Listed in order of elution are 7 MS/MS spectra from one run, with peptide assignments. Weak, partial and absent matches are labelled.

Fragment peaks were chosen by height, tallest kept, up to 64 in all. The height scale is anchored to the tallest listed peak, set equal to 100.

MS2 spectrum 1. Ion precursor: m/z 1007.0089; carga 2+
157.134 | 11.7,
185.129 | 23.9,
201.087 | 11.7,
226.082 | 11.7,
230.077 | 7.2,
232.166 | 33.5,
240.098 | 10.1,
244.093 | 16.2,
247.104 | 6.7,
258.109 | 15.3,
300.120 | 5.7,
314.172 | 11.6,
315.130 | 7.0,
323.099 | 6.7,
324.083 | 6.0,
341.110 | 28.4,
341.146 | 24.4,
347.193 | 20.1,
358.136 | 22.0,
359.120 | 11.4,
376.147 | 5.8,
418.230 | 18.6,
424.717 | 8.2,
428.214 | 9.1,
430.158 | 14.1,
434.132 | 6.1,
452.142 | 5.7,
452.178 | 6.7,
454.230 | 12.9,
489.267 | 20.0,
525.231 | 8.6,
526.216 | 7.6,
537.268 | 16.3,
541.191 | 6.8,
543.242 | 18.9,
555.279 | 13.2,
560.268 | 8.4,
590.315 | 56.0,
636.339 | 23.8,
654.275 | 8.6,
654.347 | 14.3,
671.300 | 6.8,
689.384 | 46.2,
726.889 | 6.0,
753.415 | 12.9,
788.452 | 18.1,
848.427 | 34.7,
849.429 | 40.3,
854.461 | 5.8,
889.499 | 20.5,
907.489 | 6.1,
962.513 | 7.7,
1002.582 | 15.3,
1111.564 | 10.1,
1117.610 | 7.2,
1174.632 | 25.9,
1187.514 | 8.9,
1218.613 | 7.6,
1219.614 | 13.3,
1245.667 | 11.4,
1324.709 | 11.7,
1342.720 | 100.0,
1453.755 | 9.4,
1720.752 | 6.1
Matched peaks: no ion series assigned
Rank 1: no confident match

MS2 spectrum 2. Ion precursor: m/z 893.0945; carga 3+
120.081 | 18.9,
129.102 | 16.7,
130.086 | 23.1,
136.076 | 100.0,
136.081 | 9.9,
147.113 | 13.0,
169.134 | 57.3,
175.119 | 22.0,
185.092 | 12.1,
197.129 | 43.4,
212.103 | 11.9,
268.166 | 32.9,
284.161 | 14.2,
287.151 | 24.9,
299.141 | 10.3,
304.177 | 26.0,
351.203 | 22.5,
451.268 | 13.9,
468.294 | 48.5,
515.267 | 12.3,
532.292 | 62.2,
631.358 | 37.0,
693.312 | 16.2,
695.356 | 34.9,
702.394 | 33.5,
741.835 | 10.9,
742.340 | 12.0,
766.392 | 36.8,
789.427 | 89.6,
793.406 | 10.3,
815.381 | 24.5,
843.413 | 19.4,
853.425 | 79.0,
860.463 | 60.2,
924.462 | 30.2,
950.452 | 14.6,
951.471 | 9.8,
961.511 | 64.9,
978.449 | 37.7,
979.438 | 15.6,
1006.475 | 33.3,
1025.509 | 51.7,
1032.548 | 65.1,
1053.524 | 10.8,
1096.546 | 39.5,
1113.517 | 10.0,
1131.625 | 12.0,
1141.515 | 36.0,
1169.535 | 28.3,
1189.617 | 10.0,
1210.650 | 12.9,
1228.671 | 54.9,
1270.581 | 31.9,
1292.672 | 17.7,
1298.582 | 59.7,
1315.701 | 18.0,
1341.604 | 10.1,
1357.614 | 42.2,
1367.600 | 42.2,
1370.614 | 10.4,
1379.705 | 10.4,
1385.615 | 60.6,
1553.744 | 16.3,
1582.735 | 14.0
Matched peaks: no ion series assigned
Rank 1: unidentified

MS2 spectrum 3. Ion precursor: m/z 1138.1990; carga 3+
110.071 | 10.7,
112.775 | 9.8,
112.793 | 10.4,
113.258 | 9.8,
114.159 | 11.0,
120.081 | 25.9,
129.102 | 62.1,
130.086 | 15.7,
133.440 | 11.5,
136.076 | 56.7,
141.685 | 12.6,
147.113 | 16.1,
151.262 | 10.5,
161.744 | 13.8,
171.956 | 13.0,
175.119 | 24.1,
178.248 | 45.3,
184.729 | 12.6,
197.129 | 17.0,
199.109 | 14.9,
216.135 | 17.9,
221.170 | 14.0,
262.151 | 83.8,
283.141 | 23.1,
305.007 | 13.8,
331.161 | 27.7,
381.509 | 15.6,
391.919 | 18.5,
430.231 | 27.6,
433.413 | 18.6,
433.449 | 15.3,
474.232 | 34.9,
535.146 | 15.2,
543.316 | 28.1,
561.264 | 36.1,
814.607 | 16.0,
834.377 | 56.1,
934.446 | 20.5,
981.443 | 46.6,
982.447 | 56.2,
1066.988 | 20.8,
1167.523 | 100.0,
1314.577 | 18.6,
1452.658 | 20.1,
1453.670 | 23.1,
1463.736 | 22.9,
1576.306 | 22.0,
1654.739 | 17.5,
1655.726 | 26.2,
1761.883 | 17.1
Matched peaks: 120.081 = immonium F, 136.076 = immonium Y, 175.119 = y1+, 199.109 = b2-NH3+, 216.135 = b2+, 262.151 = y2+, 331.161 = b3+, 430.231 = b4+, 474.232 = y4+, 543.316 = b5+, 561.264 = y5+, 834.377 = y7+, 981.443 = y8+, 982.447 = y8+ isotope, 1167.523 = y9+, 1452.658 = y12+, 1453.670 = y12+ isotope
Rank 1: SKDVITATDGKDLYSYSDGDIWFSWSPDSR selected as M+1
Confidence in the match: 0.90
Competing matches: none

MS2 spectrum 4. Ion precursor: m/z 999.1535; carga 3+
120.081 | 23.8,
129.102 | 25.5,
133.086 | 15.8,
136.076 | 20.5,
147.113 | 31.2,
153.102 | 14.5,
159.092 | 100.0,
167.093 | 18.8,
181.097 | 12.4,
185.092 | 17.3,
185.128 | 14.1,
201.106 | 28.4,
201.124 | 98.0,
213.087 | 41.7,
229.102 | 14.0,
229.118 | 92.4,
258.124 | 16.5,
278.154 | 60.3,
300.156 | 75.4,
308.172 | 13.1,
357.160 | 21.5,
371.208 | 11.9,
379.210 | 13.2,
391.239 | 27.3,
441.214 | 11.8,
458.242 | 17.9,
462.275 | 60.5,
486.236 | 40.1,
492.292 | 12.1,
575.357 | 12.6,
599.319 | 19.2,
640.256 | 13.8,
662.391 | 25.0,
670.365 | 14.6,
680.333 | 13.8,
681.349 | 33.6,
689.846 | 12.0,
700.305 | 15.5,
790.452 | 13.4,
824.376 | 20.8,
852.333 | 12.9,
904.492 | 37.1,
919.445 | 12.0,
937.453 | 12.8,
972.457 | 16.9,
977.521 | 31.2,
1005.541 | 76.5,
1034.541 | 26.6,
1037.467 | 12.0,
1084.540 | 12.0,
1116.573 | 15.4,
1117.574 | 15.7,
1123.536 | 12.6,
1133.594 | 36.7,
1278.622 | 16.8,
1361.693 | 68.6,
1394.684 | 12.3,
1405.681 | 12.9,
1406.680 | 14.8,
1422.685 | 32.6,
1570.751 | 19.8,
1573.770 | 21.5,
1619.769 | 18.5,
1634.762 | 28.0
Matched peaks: 129.102 = y1-H2O+, 147.113 = y1+, 159.092 = immonium W, 185.092 = SP internal, 185.128 = LA internal, 201.106 = PM-CO internal, 201.124 = a2+, 213.087 = PD internal, 229.102 = PM internal, 229.118 = b2+, 258.124 = AW internal, 278.154 = y2+, 300.156 = b3+, 308.172 = LH(+57.02) internal, 357.160 = PMQ internal, 371.208 = LAW internal, 379.210 = ALH(+57.02) internal, 391.239 = y3+, 458.242 = a4+, 462.275 = y4+, 486.236 = b4+, 492.292 = IALH(+57.02) internal, 575.357 = y5+, 599.319 = b5+, 662.391 = y6+, 681.349 = y12++, 700.305 = PMQTNQ internal, 790.452 = y7+, 904.492 = y8+, 972.457 = y18-H2O++, 977.521 = b8+, 1005.541 = y9+, 1034.541 = b9+, 1116.573 = y10-NH3+, 1117.574 = y10-NH3+ isotope, 1133.594 = y10+, 1278.622 = b11+, 1361.693 = y12+, 1394.684 = a13+, 1422.685 = b13+, 1573.770 = y14+, 1634.762 = b15+
Rank 1: DLAWIALH(+57.02)GPM(+15.99)GSPDPMQTNQSIAIMK
Confidence in the match: 0.70
Competing matches: none

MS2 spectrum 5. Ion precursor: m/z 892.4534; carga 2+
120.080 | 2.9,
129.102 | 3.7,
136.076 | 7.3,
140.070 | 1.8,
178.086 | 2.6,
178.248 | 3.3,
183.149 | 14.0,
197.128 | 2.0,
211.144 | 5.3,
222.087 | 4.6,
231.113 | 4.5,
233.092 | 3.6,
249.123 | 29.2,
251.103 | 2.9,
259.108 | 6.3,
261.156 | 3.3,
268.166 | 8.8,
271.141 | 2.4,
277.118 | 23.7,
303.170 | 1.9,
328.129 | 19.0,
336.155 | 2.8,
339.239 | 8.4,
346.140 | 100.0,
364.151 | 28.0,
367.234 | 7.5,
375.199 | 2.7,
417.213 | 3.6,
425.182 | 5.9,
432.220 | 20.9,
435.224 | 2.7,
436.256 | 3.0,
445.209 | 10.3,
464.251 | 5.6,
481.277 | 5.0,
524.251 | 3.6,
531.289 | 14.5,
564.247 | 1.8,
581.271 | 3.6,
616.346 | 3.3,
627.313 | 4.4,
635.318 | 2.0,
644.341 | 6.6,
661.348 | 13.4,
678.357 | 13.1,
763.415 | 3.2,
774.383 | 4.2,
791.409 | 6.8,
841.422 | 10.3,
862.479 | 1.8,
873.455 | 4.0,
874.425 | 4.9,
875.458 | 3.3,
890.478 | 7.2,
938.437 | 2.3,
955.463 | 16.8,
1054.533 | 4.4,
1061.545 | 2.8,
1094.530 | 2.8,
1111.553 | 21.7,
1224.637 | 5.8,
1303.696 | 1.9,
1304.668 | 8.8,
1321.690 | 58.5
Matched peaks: 120.080 = immonium F, 129.102 = y1-H2O+, 136.076 = immonium Y, 183.149 = PL-CO internal, 197.128 = VP internal, 211.144 = PL internal, 233.092 = YS-H2O internal, 249.123 = a2+, 251.103 = YS internal, 259.108 = b2-H2O+, 261.156 = y2+, 268.166 = PLG internal, 271.141 = GVN internal, 277.118 = b2+, 336.155 = a3+, 346.140 = b3-H2O+, 364.151 = b3+, 367.234 = VPLG internal, 375.199 = y3+, 425.182 = NYF internal, 432.220 = y4+, 445.209 = b4-H2O+, 481.277 = PLGVN internal, 524.251 = VNYF internal, 531.289 = y5+, 644.341 = PLGVNY internal, 661.348 = y12++, 678.357 = y6+, 841.422 = y7+, 938.437 = y8-NH3+, 955.463 = y8+, 1054.533 = y9+, 1094.530 = y10-NH3+, 1111.553 = y10+, 1224.637 = y11+, 1304.668 = y12-NH3+, 1321.690 = y12+
Rank 1: (+42.01)-AYSVPLGVNYFVGNNK
Confidence in the match: 0.85
Competing matches: none
Mass error: -1.0 ppm

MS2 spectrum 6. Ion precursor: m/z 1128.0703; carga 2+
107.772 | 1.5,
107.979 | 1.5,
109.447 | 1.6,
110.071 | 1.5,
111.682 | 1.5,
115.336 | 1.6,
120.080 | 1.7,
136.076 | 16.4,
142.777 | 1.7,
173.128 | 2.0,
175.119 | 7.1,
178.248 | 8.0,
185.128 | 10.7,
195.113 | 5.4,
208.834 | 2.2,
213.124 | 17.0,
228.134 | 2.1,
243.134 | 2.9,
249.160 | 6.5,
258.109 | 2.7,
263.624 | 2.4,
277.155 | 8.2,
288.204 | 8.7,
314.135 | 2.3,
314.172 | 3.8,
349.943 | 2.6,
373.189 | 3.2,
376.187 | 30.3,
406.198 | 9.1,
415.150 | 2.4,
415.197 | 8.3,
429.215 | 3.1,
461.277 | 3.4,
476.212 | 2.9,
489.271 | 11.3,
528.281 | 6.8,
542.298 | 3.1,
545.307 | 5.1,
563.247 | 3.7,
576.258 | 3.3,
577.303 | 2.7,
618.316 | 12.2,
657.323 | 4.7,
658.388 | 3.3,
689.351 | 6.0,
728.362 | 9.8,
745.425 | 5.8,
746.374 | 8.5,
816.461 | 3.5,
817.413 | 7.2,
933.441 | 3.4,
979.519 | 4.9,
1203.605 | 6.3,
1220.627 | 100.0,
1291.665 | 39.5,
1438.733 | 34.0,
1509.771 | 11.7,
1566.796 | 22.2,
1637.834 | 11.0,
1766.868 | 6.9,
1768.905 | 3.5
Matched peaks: 120.080 = immonium F, 136.076 = immonium Y, 175.119 = y1+, 185.128 = a2+, 195.113 = b2-H2O+, 213.124 = b2+, 243.134 = LE internal, 249.160 = IY-CO internal, 258.109 = QE internal, 277.155 = IY internal, 288.204 = y2+, 314.172 = LEA internal, 373.189 = FAPG internal, 376.187 = b3+, 406.198 = YLE internal, 461.277 = a4+, 476.212 = PGSYA internal, 489.271 = b4+, 528.281 = y4-NH3+, 545.307 = y4+, 563.247 = PGSYAS internal, 618.316 = b5+, 658.388 = y5+, 689.351 = b6+, 728.362 = b7-H2O+, 745.425 = y6+, 746.374 = b7+, 816.461 = y7+, 817.413 = b8+, 979.519 = y8+, 1203.605 = y11-NH3+, 1220.627 = y11+, 1291.665 = y12+, 1438.733 = y13+, 1509.771 = y14+, 1566.796 = y15+, 1637.834 = y16+, 1766.868 = y17+
Rank 1: (+42.01)-GIYLEAGAFAPGSYASLQEIR
Confidence in the match: 0.85
Competing matches: none
Mass error: -0.4 ppm

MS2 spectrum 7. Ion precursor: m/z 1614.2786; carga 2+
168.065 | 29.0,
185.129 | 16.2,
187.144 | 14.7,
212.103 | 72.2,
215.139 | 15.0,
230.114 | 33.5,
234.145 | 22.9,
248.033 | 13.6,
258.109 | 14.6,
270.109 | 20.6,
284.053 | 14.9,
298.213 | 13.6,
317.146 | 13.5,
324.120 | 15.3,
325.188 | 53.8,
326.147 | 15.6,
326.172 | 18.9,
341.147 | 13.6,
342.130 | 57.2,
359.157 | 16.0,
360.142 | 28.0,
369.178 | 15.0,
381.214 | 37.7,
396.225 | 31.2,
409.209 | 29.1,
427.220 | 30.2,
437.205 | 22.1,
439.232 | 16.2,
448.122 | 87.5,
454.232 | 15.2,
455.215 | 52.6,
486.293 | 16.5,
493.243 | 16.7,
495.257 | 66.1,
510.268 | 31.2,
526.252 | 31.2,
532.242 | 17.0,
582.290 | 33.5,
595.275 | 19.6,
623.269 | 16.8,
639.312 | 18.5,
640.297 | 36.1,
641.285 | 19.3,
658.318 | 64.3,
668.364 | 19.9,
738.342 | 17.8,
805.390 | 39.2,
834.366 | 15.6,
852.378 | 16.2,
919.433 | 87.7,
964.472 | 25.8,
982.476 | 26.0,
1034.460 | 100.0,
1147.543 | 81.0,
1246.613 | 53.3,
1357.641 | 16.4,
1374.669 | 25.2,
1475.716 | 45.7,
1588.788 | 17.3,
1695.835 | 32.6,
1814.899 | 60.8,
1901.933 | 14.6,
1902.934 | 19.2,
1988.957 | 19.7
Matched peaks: 185.129 = IA internal, 187.144 = TI-CO internal, 212.103 = NP internal, 215.139 = TI internal, 230.114 = a2+, 234.145 = y2+, 258.109 = b2+, 326.172 = PN(+0.98)I internal, 341.147 = b3-H2O+, 342.130 = b3-NH3+, 359.157 = b3+, 381.214 = y3+, 396.225 = IANP internal, 427.220 = SPEL internal, 454.232 = b4-H2O+, 455.215 = b4-NH3+, 495.257 = y4+, 526.252 = b5-NH3+, 639.312 = b6-H2O+, 640.297 = b6-NH3+, 658.318 = y5+, 668.364 = PELTQV internal, 805.390 = y6+, 852.378 = b8-NH3+, 919.433 = y7+, 964.472 = b9-H2O+, 1034.460 = y8+, 1147.543 = y9+, 1246.613 = y10+, 1357.641 = y11-NH3+, 1374.669 = y11+, 1475.716 = y12+, 1814.899 = y15+, 1901.933 = y16+, 1902.934 = y16+ isotope, 1988.957 = y17+
Rank 1: QETIANPN(+0.98)IAGESSPELTQVIDNFYNFSK
Confidence in the match: 0.65
Competing matches: QETIANPNIAGESSPELTQVIDNFYNFSK selected as M+1 (prob. 0.25)

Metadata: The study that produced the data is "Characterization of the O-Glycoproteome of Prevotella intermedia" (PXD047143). Species of origin: Prevotella intermedia ATCC 25611 = DSM 20706. The sample: strain: ATCC 25611. Proteins were cut into peptides with trypsin. Instrument | Orbitrap Fusion Lumos.